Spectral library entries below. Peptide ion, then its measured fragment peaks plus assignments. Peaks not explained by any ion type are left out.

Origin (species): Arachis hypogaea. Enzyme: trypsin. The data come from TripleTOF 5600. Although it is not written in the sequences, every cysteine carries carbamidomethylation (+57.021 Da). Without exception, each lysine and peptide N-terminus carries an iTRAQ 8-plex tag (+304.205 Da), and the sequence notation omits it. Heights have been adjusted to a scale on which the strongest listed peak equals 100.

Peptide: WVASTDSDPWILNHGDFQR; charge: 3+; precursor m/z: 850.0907
-----
110.072 67.0% [imm H]
158.093 29.3% [y1-NH3]
159.090 45.3% [imm W]
175.119 79.5% [y1]
286.156 30.2% [y2-NH3]
305.214 51.7% [whole tag]
450.246 62.4% [y3]
463.306 25.7% [a1]
491.291 100.0% [b1]
622.299 96.9% [y5]
661.403 68.9% [b3]
730.417 31.1% [b4-H2O]
759.348 52.3% [y6]
964.490 38.7% [b6]
986.473 75.7% [y8]
1082.526 30.3% [y9-NH3]
1166.553 88.5% [b8]
1382.695 36.8% [y11]
-----
Certainty: 99%